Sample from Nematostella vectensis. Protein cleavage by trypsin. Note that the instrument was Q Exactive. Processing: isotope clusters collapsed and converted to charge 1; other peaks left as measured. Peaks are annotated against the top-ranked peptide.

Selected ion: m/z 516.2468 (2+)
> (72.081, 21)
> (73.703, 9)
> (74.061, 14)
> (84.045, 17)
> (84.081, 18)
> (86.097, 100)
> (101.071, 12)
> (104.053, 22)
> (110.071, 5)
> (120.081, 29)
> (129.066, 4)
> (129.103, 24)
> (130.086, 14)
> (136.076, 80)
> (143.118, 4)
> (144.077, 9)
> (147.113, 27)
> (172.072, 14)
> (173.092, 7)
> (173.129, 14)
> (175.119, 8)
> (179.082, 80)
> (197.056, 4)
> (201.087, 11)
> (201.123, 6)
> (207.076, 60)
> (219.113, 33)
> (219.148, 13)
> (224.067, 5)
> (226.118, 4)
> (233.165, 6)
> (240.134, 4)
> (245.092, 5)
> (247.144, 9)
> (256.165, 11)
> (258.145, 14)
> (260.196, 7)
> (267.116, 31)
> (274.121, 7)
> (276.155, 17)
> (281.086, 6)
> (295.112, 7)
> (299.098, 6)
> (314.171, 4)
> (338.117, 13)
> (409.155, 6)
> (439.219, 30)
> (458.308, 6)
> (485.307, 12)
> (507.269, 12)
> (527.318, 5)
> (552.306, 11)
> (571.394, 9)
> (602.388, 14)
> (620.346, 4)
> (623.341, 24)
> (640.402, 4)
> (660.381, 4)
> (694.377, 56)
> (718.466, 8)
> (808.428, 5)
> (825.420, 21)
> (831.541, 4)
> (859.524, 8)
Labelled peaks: Imm-L/I at 86.097; Imm-Y at 136.076; a(1) at 179.082; b(1) at 207.076; y(6) at 694.377; y(3) at 439.219; y(1) at 147.113; y(5) at 623.341; y(1)-H2O at 129.103; Imm-M at 104.053; y(7) at 825.420; Imm-K-NH3 at 84.081; Imm-E-H2O at 84.045; y(2) at 276.155; y(2)-H2O at 258.145; y(1)-NH3 at 130.086; b(2) at 338.117; int AAI at 256.165; y(4) at 552.306; int MAA at 274.121; b(3) at 409.155
ID: (carb)-YMAAIYEK, high, 90%
Modified residues: carbamylation on the N-terminus | Molecular formula: C47H70N10O14S | Theoretical neutral mass: 1030.4794 Da | Share of listed intensity explained: 62% | Protein match: DJ-1/PfpI domain-containing protein (NEMVEDRAFT_v1g231045, A7SWG9) | Organism: Nematostella vectensis | Precursor neutral mass: 1030.479 Da